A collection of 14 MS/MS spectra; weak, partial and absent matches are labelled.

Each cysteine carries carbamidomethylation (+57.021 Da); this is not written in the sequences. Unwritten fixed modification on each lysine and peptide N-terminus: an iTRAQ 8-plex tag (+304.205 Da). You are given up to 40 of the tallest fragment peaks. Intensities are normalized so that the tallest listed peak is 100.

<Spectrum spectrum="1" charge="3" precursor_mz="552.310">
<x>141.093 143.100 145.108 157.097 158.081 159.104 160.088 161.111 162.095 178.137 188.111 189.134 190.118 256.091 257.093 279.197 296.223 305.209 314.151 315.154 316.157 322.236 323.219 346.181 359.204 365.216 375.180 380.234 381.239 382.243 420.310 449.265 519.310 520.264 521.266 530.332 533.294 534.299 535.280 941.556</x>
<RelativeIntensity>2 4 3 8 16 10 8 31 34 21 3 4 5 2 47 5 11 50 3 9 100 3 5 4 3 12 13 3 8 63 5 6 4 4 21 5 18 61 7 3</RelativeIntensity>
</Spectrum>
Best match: no confident match
Measured neutral mass: 1653.908 Da

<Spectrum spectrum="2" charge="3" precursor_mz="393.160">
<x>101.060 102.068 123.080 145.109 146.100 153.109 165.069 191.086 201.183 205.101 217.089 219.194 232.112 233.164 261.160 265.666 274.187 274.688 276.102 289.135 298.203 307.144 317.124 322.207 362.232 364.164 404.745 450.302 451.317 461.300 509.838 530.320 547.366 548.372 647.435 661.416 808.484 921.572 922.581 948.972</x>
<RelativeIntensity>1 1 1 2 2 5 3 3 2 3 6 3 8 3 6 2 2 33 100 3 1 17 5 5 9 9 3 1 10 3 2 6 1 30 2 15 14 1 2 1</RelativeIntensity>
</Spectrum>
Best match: no peptide assigned
Measured neutral mass: 1176.458 Da

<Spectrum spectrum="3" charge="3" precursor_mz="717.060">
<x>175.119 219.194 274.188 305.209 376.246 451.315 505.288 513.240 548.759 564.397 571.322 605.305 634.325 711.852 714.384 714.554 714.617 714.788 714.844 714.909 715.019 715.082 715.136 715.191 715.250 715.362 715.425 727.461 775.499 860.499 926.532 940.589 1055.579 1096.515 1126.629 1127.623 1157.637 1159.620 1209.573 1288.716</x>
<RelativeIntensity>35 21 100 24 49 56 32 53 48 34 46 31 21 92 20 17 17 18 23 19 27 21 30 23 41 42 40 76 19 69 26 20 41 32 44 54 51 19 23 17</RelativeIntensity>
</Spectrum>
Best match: EVESM[+15.9949]EALNVYLK, probability 0.85 / anything else, probability 0.15
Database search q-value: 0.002; Taxon: Phaeodactylum tricornutum; Measured neutral mass: 2148.158 Da
Fragment assignments: 274.19 -> y2-17^2, 727.46 -> y3, 451.32 -> y1, 564.40 -> y2, 1096.52 -> b7, 305.21 -> cleaved tag, 1209.57 -> b8, 940.59 -> y5

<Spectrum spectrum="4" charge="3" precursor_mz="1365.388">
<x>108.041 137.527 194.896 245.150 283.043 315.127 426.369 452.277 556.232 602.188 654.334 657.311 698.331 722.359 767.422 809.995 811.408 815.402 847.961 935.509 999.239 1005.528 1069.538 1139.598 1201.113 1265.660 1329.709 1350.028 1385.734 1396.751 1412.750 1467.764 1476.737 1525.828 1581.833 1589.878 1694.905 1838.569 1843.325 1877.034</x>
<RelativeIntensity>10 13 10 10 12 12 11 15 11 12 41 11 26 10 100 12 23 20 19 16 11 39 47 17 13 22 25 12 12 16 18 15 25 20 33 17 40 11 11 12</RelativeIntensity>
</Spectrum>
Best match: FSDIPAGFGSLANIPAAGLCQILFFIGLLETSFM[+15.9949]R, probability 0.90
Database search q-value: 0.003; Taxon: Phaeodactylum tricornutum; Measured neutral mass: 4093.142 Da
Fragment assignments: 767.42 -> b4, 1069.54 -> y9, 654.33 -> b3, 1694.91 -> b14, 1005.53 -> y9-64, 1581.83 -> b13, 1329.71 -> y11, 1476.74 -> y12, 1265.66 -> b10-18, 1525.83 -> y13-64, 1412.75 -> y12-64, 1139.60 -> b8, 935.51 -> b6, 1396.75 -> b11, 452.28 -> b1, 1467.76 -> b12, 657.31 -> y5

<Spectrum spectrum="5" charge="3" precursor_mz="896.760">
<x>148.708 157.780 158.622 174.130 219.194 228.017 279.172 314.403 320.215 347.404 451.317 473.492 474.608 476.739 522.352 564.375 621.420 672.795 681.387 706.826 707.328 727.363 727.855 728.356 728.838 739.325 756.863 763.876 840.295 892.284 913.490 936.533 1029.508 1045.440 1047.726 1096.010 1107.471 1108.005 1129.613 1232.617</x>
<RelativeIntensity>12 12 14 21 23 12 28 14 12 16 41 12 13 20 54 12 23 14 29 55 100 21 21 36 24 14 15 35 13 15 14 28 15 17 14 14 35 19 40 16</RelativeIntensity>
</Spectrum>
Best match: unidentified
Measured neutral mass: 2687.258 Da

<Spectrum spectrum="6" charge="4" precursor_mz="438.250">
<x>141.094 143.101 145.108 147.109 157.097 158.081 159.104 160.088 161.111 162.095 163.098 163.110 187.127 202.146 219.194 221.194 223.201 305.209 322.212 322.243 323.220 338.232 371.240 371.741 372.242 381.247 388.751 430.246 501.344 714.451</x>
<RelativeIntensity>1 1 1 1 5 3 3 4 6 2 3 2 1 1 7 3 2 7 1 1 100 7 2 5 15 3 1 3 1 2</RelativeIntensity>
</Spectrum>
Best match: unidentified
Measured neutral mass: 1748.971 Da

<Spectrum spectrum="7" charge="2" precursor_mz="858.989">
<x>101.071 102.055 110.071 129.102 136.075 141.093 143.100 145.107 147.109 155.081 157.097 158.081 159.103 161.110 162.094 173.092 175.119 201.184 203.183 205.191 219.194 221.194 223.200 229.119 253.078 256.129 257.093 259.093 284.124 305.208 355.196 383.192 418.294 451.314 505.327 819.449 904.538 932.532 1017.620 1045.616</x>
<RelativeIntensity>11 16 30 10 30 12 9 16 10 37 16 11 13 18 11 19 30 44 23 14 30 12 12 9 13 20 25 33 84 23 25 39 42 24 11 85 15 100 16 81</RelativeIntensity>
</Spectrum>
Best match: LSQGELLPGEVVAT, probability 0.60 / anything else, probability 0.40
Measured neutral mass: 1715.963 Da
Fragment assignments: 932.53 -> b6, 819.45 -> b5, 284.12 -> int PGE, 1045.62 -> b7, 418.29 -> b1, 383.19 -> int PGEV, 173.09 -> y2-18, 1017.62 -> a7, 102.06 -> y1-18, 904.54 -> a6, 505.33 -> b2, 101.07 -> Q immonium

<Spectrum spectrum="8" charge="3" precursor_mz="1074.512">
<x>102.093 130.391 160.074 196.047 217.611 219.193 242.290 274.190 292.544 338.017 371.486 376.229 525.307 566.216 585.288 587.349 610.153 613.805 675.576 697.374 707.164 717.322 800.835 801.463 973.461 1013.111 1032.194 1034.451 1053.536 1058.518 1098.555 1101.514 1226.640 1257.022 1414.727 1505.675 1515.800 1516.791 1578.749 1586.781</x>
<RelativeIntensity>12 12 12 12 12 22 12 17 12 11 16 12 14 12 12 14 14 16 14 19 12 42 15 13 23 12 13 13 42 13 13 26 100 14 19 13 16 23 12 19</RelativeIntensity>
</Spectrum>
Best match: TQYM[+15.9949]EGAM[+15.9949]NATTATSTPAEQVDELIGR, probability 0.90
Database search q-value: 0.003; Taxon: Phaeodactylum tricornutum; Measured neutral mass: 3220.514 Da
Fragment assignments: 1226.64 -> y11, 1101.51 -> b7, 973.46 -> b5, 1586.78 -> y15, 1414.73 -> y13, 697.37 -> b3, 587.35 -> y5

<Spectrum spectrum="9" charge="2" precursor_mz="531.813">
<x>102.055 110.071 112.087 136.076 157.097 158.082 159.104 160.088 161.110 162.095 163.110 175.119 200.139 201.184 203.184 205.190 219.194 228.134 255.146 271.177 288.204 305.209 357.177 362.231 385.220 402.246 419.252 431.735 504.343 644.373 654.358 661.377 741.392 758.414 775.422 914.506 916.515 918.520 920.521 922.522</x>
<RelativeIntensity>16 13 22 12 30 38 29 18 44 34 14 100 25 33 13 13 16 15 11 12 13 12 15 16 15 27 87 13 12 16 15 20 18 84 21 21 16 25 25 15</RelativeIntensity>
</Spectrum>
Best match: no confident match
Measured neutral mass: 1061.611 Da

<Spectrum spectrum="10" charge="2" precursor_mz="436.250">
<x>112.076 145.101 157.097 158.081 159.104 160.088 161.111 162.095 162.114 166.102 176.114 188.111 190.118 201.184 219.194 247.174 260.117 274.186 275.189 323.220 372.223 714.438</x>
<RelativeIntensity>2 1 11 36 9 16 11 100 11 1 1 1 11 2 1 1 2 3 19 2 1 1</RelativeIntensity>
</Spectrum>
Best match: not identified
Measured neutral mass: 870.485 Da

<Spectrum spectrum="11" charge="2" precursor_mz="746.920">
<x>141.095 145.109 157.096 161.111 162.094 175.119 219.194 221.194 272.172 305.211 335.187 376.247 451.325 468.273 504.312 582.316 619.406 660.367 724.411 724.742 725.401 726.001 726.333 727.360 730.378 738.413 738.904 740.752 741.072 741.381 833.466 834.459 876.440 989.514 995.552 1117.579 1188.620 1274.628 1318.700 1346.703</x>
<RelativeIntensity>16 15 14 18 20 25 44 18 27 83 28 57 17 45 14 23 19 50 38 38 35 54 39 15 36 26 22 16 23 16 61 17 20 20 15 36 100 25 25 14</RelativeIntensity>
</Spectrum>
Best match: AQITDATELAR, probability 0.70 / anything else, probability 0.30
Measured neutral mass: 1491.825 Da
Fragment assignments: 305.21 -> cleaved tag, 833.47 -> b5, 376.25 -> b1, 660.37 -> y6, 1117.58 -> y10, 738.41 -> p-17^2, 1318.70 -> b10, 175.12 -> y1, 989.51 -> y9, 876.44 -> y8, 504.31 -> b2

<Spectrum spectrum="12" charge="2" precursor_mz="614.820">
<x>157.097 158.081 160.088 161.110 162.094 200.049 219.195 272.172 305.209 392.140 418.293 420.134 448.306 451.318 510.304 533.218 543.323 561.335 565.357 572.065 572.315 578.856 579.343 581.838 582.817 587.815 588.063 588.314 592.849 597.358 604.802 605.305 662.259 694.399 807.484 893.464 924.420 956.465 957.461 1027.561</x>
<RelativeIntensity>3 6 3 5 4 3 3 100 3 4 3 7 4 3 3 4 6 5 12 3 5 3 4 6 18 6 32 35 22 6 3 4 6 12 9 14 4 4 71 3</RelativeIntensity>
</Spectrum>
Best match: unassigned
Measured neutral mass: 1227.625 Da

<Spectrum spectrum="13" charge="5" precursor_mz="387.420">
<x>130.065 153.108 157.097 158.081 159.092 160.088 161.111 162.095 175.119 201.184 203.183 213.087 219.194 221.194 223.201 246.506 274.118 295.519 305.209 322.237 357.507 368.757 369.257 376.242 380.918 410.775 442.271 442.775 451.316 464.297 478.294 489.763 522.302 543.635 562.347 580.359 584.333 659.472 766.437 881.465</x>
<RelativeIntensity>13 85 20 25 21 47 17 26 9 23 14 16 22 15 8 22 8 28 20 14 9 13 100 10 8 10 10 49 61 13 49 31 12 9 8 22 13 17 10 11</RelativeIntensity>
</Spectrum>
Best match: KM[+15.9949]APDWEK, probability 0.90
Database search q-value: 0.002; Taxon: Phaeodactylum tricornutum; Measured neutral mass: 1932.064 Da
Fragment assignments: 369.26 -> b1^2, 451.32 -> y1, 478.29 -> b3^2, 442.78 -> b2^2, 489.76 -> y5^2, 580.36 -> y2, 159.09 -> W immonium, 305.21 -> cleaved tag, 213.09 -> int PD, 584.33 -> b5^2, 881.47 -> y4, 766.44 -> y3, 562.35 -> y2-18

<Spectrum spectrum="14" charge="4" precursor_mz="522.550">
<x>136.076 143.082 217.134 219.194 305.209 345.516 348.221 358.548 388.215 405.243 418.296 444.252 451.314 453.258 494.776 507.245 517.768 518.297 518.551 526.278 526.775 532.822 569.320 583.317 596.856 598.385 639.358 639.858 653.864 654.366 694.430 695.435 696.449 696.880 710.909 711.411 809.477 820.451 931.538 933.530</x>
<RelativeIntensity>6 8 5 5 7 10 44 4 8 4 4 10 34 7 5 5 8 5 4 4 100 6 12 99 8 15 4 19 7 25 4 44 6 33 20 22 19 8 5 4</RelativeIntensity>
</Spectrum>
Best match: RANATSM[+15.9949]ILNPFK, probability 0.95
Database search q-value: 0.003; Taxon: Phaeodactylum tricornutum; Measured neutral mass: 2086.171 Da
Fragment assignments: 526.78 -> b7^2, 583.32 -> b8^2, 348.22 -> y3^2, 695.44 -> y3, 451.31 -> y1, 696.88 -> b10^2, 639.86 -> b9^2, 809.48 -> y4, 598.39 -> y2, 444.25 -> b6-18^2, 517.77 -> b7-18^2, 453.26 -> b6^2, 305.21 -> cleaved tag, 518.30 -> p-17^4, 405.24 -> y4^2, 518.55 -> p-17^4 isotope

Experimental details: Taxonomy: Phaeodactylum tricornutum. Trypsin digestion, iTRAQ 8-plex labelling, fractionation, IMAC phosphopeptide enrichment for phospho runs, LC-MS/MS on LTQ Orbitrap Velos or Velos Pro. For digestion, trypsin was used. Acquisition instrument: LTQ Orbitrap Velos.